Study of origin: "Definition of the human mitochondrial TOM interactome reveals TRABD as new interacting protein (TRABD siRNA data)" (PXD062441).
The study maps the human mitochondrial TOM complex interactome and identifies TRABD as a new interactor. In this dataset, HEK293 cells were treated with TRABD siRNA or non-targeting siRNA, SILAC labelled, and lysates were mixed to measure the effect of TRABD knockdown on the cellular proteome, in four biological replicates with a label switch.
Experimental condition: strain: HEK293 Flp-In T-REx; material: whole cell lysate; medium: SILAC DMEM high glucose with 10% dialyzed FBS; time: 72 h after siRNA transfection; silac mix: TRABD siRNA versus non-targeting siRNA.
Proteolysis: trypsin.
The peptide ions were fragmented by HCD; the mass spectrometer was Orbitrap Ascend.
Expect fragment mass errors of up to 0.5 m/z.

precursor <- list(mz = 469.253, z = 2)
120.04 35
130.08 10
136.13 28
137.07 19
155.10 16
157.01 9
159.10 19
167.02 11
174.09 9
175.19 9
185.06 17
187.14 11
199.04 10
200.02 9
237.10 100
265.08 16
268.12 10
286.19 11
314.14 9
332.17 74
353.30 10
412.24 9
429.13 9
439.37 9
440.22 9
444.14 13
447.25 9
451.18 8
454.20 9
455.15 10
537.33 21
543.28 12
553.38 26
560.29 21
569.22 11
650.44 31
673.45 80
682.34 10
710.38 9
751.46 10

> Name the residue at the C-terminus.
Arginine, written R.

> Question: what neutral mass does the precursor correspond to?
By the relation M = (m/z − 1.00728) × 2, M is 936.491 Da.

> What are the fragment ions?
[(185.06, "y1"), (332.17, "y2"), (447.25, "y3"), (560.29, "y4"), (673.45, "y5"), (265.08, "b2"), (167.02, "y1-18"), (314.14, "y2-18"), (543.28, "y4-17"), (237.10, "a2"), (120.04, "imm. F"), (136.13, "imm. Y")]

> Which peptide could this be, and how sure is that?
TYLLDFR[Label:13C(6)15N(4)]
ID confidence: high

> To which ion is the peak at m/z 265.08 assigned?
m/z 265.08 corresponds to b2, i.e. the first 2 residues (TY), charge 1+.